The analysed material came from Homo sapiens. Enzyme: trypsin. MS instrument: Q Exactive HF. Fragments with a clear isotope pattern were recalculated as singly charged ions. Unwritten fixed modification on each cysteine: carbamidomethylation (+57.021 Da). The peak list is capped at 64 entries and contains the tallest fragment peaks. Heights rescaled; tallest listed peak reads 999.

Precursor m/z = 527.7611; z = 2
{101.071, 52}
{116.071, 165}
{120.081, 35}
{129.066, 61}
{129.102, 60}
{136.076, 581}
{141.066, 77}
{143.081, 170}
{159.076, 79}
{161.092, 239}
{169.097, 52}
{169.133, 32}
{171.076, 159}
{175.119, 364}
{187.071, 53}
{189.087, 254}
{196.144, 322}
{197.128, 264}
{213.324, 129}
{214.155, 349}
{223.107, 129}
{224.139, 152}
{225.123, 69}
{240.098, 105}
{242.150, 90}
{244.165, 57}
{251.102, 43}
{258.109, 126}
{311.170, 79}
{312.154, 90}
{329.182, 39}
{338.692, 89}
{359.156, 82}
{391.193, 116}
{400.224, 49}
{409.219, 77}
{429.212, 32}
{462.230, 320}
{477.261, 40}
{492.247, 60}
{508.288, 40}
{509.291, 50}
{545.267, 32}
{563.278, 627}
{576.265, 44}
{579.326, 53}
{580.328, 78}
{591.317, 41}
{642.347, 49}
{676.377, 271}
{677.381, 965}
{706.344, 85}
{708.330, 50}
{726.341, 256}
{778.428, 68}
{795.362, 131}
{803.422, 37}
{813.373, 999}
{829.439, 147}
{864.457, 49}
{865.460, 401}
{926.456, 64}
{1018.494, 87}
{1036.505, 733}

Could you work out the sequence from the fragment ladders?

Taking the precursor at m/z 527.7611 with its charge of 2+, we get a neutral mass of 1053.508 Da.

y ions in order from the C-terminus, measured from water plus a proton (19.018):
y1 175.119: +156.101 = R
y3 391.193: +216.074 = perhaps D + T, or E + S (order unknown)
y4 462.230: +71.037 = A
y5 563.278: +101.048 = T
y6 726.341: +163.063 = Y
y7 813.373: +87.032 = S
y8 926.456: +113.083 = L/I
From the end of the y ladder to the whole peptide (MH+): 128.06 = Q

The b-ion series, read from the N-terminus, with a start of 1.007 (one proton):
b2 242.150: +241.143 = perhaps L/I + Q (order unknown)
b3 329.182: +87.032 = S
b4 492.247: +163.065 = Y

Together the steps give QLSYTA(216.074 Da)R, with each open stretch written as its mass. Any L could be I.

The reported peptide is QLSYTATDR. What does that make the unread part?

216.074: TD, 216.075 by calculation
Calculated mass 1053.509 Da; observed 1053.508 Da.

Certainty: firm
Fragment ions:
| m/z | ion |
|---|---|
| 175.12 | y1+ +R |
| 391.19 | y3+ +TD |
| 462.23 | y4+ +A |
| 563.28 | y5+ +T |
| 726.34 | y6+ +Y |
| 813.37 | y7+ +S |
| 926.46 | y8+ +L |
| 242.15 | b2+ +QL |
| 329.18 | b3+ +S |
| 492.25 | b4+ +Y |
| 223.11 | y4-NH3++ |
| 545.27 | y5-H2O+ |
| 708.33 | y6-H2O+ |
| 795.36 | y7-H2O+ |
| 224.14 | b2-H2O+ |
| 225.12 | b2-NH3+ |
| 311.17 | b3-H2O+ |
| 312.15 | b3-NH3+ |
| 576.27 | b5-NH3+ |
| 101.07 | a1+ |
| 214.16 | a2+ |
| 251.10 | int(SY) |
| 136.08 | Y immonium |